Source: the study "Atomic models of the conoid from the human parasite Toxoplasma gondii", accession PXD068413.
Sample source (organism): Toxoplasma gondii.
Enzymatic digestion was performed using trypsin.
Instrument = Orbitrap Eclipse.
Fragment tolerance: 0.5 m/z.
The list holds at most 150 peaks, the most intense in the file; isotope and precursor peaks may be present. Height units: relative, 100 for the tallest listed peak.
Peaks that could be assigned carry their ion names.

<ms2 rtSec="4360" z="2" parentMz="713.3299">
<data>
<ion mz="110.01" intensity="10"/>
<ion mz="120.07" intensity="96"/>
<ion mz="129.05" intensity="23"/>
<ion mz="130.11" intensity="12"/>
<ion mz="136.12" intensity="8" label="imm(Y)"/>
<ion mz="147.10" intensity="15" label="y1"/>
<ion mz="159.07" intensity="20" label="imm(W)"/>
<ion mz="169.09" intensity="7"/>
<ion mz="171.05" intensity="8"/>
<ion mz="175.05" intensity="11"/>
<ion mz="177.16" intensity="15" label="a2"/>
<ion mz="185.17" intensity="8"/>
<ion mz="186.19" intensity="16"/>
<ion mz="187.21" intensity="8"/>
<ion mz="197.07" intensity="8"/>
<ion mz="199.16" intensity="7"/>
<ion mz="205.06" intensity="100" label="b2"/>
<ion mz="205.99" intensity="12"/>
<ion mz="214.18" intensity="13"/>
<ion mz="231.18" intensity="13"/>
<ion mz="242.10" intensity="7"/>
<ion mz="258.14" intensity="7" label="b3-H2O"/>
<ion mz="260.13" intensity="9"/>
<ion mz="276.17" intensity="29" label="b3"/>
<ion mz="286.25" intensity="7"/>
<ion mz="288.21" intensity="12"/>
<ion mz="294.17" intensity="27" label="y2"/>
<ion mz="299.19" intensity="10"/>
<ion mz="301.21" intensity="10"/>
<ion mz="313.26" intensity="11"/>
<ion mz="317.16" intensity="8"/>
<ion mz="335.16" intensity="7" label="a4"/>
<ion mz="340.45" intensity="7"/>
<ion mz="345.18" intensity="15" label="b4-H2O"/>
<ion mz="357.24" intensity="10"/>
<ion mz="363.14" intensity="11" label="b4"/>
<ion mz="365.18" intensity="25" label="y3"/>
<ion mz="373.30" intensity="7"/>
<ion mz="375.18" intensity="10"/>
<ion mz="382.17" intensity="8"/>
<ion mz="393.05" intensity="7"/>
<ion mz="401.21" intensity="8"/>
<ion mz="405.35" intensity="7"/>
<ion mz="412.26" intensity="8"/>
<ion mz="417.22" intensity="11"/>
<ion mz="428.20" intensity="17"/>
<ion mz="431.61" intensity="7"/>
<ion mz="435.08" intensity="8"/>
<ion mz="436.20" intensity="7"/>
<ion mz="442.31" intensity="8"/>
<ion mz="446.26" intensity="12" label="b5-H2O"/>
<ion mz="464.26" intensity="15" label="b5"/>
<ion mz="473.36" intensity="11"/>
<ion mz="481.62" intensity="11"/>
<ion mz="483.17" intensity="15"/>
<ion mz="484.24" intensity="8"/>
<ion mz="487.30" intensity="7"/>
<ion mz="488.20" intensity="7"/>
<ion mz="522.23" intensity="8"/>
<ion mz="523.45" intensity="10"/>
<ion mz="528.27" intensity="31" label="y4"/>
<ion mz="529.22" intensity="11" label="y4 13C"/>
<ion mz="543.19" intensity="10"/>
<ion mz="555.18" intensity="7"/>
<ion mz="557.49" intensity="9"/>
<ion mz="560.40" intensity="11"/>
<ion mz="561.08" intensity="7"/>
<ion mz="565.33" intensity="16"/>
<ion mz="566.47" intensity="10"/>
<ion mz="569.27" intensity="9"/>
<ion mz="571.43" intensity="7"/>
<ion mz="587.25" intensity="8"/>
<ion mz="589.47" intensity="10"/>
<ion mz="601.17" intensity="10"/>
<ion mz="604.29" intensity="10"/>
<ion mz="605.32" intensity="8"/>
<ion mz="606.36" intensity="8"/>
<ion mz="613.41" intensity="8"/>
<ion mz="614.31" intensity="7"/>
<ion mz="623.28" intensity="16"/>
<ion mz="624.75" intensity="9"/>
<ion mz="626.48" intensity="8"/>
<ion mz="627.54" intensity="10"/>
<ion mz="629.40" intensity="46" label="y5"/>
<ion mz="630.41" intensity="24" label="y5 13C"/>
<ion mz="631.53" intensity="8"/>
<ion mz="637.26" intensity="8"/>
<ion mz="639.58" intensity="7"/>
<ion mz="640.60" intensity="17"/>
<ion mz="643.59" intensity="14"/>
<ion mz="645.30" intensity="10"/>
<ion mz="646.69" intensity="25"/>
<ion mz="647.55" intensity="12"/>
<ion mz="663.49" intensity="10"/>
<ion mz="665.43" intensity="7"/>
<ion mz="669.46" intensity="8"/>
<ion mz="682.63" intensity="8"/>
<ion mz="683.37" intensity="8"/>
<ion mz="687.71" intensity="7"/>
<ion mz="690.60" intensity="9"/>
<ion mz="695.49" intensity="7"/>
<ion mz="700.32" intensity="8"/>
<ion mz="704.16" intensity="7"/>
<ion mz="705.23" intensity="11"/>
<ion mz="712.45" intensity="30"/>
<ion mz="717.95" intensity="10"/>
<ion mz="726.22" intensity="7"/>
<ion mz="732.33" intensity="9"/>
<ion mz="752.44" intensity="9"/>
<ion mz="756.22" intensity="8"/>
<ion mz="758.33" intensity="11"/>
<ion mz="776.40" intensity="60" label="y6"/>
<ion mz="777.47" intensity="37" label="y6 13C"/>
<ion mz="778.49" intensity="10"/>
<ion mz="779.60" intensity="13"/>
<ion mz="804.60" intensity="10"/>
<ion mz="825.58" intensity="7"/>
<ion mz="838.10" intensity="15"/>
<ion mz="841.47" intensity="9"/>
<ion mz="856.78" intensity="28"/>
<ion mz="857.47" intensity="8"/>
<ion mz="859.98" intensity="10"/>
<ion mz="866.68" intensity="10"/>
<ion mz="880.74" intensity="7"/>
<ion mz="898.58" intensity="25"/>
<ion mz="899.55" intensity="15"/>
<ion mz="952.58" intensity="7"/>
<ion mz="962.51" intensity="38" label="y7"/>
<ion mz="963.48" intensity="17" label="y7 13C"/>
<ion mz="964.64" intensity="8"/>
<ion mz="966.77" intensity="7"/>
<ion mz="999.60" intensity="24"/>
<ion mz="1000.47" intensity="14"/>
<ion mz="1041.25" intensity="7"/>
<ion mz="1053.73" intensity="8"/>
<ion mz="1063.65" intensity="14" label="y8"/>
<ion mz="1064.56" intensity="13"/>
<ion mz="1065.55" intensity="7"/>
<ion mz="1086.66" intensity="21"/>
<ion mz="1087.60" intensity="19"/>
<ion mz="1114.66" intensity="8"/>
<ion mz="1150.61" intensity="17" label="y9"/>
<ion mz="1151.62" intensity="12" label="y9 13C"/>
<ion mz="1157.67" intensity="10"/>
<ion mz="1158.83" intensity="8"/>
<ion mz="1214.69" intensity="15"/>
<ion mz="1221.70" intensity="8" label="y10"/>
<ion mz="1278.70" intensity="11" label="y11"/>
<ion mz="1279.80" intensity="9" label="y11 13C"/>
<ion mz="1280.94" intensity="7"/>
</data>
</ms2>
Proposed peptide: FGASTWFTYAM[Oxidation]K (prob. 99%)
Molecular formula: C68H92N14O18S
Calculated mass: 1424.6435 Da
Precursor mass error: +1.2 ppm
Intensity explained: 32%
Bonds covered: 11 of 11
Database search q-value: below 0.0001
Protein match: Rhoptry neck protein 2 (RON2, B6KV60)
Species: Toxoplasma gondii
Precursor neutral mass: 1424.645 Da
Residues the ladder does not order: none